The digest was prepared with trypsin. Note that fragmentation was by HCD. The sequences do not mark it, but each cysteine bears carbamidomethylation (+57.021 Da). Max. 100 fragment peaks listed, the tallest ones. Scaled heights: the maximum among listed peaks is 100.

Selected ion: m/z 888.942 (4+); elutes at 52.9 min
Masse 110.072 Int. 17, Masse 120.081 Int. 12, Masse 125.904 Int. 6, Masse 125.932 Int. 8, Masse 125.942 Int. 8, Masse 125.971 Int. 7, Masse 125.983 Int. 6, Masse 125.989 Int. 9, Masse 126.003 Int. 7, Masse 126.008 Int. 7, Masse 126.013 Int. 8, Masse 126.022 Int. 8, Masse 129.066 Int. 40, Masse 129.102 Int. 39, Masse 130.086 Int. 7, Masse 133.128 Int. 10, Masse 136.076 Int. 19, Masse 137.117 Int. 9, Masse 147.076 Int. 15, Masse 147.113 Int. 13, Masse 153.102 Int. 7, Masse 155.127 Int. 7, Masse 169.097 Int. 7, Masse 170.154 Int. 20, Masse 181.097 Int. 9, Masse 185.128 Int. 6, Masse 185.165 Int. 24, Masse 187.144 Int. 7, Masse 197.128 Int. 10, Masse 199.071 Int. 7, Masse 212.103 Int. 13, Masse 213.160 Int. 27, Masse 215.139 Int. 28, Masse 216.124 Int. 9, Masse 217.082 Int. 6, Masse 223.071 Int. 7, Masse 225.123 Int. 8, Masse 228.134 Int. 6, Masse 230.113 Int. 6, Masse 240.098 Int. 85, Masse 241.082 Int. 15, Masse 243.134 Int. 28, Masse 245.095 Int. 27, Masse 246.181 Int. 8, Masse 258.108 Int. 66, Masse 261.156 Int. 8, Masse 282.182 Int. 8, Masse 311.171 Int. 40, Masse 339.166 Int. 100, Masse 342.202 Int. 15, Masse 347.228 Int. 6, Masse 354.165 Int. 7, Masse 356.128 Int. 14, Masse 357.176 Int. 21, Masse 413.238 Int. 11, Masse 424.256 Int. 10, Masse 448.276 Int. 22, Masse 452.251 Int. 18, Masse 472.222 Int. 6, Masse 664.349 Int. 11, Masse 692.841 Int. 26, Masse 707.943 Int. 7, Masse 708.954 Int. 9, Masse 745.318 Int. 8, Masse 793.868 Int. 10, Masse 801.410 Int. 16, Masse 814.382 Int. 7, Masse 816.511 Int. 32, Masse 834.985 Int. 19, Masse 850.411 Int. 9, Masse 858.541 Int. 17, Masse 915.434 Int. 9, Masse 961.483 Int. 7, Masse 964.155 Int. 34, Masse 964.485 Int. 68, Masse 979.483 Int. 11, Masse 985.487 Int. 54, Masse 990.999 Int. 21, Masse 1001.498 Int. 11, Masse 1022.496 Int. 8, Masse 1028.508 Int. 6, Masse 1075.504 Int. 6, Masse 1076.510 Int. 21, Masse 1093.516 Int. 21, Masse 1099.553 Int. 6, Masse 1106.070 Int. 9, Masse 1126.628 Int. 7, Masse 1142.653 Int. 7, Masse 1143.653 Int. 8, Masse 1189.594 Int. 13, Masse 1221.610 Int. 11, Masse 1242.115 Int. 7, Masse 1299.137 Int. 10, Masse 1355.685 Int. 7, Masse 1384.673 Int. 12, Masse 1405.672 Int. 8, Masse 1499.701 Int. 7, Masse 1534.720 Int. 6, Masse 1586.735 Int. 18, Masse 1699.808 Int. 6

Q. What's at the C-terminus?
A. Lysine (K)

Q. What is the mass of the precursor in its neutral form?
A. It is 3551.739 Da, since (m/z − 1.00728) × 4 gives that value.

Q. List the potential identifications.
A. EQVLEPM[+15.9949]LNGTDKTPALISDYKEYHTDTTVK - high, 99%

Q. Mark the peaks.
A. imm H = 110.072 | y1-H2O = 129.102 | y1-NH3 = 130.086 | imm Y = 136.076 | y1 = 147.113 | int PA = 169.097 | int AL = 185.128 | int VL-CO = 185.165 | int TD-H2O = 199.071 | int VL = 213.160 | int LE-CO = 215.139 | int TD = 217.082 | int LE-H2O = 225.123 | int QV = 228.134 | a2 = 230.113 | b2-H2O = 240.098 | b2-NH3 = 241.082 | int LE = 243.134 | int PM[+15.9949] = 245.095 | y2 = 246.181 | b2 = 258.108 | int PAL = 282.182 | b3-H2O = 339.166 | int VLE = 342.202 | y3 = 347.228 | b3 = 357.176 | y4 = 448.276 | b4-H2O = 452.251 | int PM[+15.9949]LN = 472.222 | y6 = 664.349 | y11^2 = 692.841 | y13^2 = 793.868 | y7 = 801.410 | y14^2 = 850.411 | y26^3 = 985.487 | y17^2 = 990.999 | y27^3 = 1028.508 | y9-H2O = 1075.504 | y9 = 1093.516 | y10 = 1221.610 | y22^2 = 1242.115 | y23^2 = 1299.137 | y24^2 = 1355.685 | y11 = 1384.673 | y12 = 1499.701 | y13 = 1586.735 | y14 = 1699.808

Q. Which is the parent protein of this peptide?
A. DNA topoisomerase 2-beta (TOP2B, Q02880), residues 958 to 988.

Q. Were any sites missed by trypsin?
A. 2, on the C-terminal side of K13 and K22.

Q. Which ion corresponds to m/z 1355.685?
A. The ion y24^2 gives the peak at m/z 1355.685; it corresponds to the last 24 residues (LNGTDKTPALISDYKEYHTDTTVK), charge 2+.